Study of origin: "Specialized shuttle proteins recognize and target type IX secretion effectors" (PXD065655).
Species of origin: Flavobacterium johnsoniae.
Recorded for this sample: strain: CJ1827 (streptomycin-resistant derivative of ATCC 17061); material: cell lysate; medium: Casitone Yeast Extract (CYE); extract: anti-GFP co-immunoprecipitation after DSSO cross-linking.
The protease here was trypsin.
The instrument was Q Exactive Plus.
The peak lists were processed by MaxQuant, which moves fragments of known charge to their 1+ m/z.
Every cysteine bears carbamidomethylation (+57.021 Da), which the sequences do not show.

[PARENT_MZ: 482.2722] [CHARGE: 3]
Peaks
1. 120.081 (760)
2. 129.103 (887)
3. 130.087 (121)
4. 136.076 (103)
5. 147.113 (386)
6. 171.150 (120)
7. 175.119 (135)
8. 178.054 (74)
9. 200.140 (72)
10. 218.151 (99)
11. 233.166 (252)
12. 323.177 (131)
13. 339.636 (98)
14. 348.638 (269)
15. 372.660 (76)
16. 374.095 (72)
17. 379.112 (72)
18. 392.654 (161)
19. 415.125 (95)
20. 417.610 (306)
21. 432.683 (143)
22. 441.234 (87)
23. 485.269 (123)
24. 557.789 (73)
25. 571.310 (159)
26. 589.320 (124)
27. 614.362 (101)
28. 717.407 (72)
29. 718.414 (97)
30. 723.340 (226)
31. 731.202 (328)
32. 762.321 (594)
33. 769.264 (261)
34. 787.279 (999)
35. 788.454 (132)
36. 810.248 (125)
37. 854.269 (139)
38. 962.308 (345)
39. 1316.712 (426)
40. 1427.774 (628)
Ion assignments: [(129.10, "y1-18"), (130.09, "y1-17"), (147.11, "y1"), (200.14, "y2-18"), (218.15, "y2"), (485.27, "b5"), (557.79, "b11^2"), (571.31, "y5-18"), (589.32, "y5"), (717.41, "y6"), (788.45, "y7"), (1316.71, "y13")]
Peptide: KGAVETAAKEEIAK
Probability correct: 99%
Formula: C62H109N17O22
Calculated mass: 1443.7933 Da
Matched intensity: 28%
Backbone bonds with an ion: 8 of 13
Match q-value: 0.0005
Measured neutral mass: 1443.795 Da